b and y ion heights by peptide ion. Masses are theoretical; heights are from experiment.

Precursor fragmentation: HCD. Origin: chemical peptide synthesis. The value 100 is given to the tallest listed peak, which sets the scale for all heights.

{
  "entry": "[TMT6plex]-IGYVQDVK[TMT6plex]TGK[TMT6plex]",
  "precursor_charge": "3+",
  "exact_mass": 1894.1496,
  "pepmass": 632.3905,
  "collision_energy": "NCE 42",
  "peak_mz": [1552.91, 1233.76, 1105.70, 1004.56, 990.67, 905.49, 891.60, 790.47, 776.96, 760.45, 748.45, 731.94, 681.41, 666.92, 662.41, 617.38, 563.34, 553.35, 534.34, 495.84, 446.31, 433.30, 400.28, 376.28, 343.25],
  "intensity": [2, 5, 7, 10, 8, 61, 12, 17, 32, 2, 6, 2, 10, 16, 30, 14, 61, 12, 61, 100, 18, 45, 45, 20, 55],
  "ion": ["y10", "y7", "y6", "b7", "y5", "b6", "y4", "b5", "y10++", "b10++", "y9++", "b9++", "b8++", "y8++", "b4", "y7++", "b3", "y6++", "y3", "y5++", "y4++", "y2", "b2", "y1", "b1"]
}

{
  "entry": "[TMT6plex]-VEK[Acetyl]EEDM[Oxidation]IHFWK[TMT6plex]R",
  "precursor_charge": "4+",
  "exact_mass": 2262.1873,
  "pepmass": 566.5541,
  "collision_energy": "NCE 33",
  "peak_mz": [1148.53, 1001.50, 903.46, 886.47, 818.41, 757.43, 753.89, 697.03, 689.37, 631.86, 628.39, 558.34, 502.93, 501.80, 459.91, 458.28, 433.27, 421.57, 379.22, 359.73, 334.87, 329.24, 314.70, 266.69, 175.12],
  "intensity": [4, 13, 4, 11, 25, 52, 62, 5, 77, 40, 96, 64, 5, 100, 14, 63, 43, 11, 10, 15, 13, 30, 31, 3, 19],
  "ion": ["b7", "b6", "y11++", "b5", "y10++", "b4", "y9++", "b12+++", "y8++", "y7++", "b3", "y6++", "y9+++", "y5++", "y8+++", "b2", "y4++", "y7+++", "b4++", "y3++", "y5+++", "b1", "b3++", "y2++", "y1"]
}

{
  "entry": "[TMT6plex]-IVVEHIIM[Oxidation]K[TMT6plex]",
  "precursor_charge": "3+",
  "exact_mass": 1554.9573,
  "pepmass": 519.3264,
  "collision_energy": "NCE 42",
  "peak_mz": [807.49, 749.48, 670.43, 636.40, 541.39, 523.31, 460.79, 442.32, 404.25, 376.28, 343.25, 318.70],
  "intensity": [10, 2, 100, 11, 33, 12, 3, 30, 55, 21, 19, 2],
  "ion": ["b5", "y4", "b4", "y3", "b3", "y2", "b6++", "b2", "b5++", "y1", "b1", "y3++"]
}

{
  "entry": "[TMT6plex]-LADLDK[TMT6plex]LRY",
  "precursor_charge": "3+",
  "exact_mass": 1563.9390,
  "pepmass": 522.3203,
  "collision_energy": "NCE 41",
  "peak_mz": [1222.70, 1151.66, 1036.64, 923.55, 808.52, 757.43, 642.40, 614.39, 611.85, 576.33, 557.85, 529.32, 518.82, 451.27, 414.29, 404.77, 343.25, 338.18, 182.08],
  "intensity": [5, 4, 3, 2, 4, 53, 15, 20, 11, 3, 42, 100, 37, 5, 18, 37, 24, 4, 6],
  "ion": ["y8", "y7", "y6", "y5", "y4", "b5", "b4", "b7++", "y8++", "y7++", "b6++", "b3", "y6++", "y3", "b2", "y4++", "b1", "y2", "y1"]
}

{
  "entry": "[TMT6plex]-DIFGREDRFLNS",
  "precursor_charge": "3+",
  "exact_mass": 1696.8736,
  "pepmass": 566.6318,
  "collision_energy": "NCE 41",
  "peak_mz": [1062.54, 880.42, 751.37, 739.90, 683.36, 677.35, 662.37, 636.35, 620.81, 609.83, 605.35, 547.27, 531.77, 474.26, 458.28, 409.74, 345.20, 220.09, 106.05],
  "intensity": [10, 19, 14, 9, 7, 43, 24, 29, 7, 4, 31, 4, 84, 10, 100, 17, 94, 9, 11],
  "ion": ["b7", "y7", "y6", "b10++", "b9++", "y11++", "b4", "y5", "y10++", "b8++", "b3", "y9++", "b7++", "b6++", "b2", "b5++", "b1", "y2", "y1"]
}